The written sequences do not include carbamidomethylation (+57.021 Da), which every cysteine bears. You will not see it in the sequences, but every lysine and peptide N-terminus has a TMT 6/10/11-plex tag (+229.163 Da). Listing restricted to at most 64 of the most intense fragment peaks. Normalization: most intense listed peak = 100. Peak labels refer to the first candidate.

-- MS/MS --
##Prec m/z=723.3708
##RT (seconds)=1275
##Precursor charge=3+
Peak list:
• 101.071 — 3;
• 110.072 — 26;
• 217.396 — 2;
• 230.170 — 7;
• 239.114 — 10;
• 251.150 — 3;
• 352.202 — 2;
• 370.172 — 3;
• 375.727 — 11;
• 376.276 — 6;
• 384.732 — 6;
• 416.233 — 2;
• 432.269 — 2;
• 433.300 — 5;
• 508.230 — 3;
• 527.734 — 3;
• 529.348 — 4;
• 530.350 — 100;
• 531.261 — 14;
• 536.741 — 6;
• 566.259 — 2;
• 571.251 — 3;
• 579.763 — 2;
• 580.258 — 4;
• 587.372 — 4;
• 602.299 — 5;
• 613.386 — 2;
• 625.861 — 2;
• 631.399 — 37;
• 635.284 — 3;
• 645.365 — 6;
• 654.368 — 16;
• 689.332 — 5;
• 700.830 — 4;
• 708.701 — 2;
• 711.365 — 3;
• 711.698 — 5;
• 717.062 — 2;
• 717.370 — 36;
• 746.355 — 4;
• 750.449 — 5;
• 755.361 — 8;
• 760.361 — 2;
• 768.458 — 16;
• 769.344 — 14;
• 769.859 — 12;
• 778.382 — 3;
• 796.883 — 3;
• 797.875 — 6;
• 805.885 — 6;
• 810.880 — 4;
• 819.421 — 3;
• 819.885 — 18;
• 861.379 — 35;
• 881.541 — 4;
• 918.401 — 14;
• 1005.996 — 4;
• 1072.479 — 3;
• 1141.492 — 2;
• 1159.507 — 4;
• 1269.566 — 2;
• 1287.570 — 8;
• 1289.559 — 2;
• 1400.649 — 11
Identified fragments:
376.28: y1 +K
433.30: y2 +G
530.35: y3 +P
631.40: y4 +T
768.46: y5 +H
384.73: y5++
881.54: y6 +L
625.86: y10++
654.37: y11++ +G
819.42: y15++
416.23: b2 +GE
531.26: b3 +D
602.30: b4 +A
689.33: b5 +S
746.36: b6 +G
861.38: b7 +D
918.40: b8 +G
1072.48: b10 +PG
1159.51: b11 +S
1287.57: b12 +Q
1400.65: b13 +L
819.89: b15++ +HT
613.39: y4-H2O
750.45: y5-H2O
375.73: y5-H2O++
432.27: y6-H2O++
645.37: y11-H2O++
1141.49: b11-H2O
1269.57: b12-H2O
810.88: b15-H2O++
717.37: p-H2O+++
239.11: internal HT
251.15: internal LH
370.17: internal PGSQ
101.07: immonium Q
110.07: immonium H
230.17: whole tag
Candidate: GEDASGDGPGSQLHTPGK
Conf.: 0.99
Mods: only the fixed ones | Elemental formula: C85[13C]8H148N24[15N]2O33 | Calculated monoisotopic mass: 2167.0911 Da | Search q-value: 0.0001 | Protein: Nuclear mitotic apparatus protein 1 (Numa1, F1LW91) | Protein positions: 1091-1108 | Organism: Rattus norvegicus

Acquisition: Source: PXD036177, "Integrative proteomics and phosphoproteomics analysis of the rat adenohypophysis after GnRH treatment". The sample analysed here came from Rattus norvegicus. The sample: material: adenohypophysis; multiplexed conditions: negative control and GnRH (gonadorelin) treated. The proteins had been digested by trypsin. Tandem mass spectra were obtained on Q Exactive HF by means of HCD fragmentation.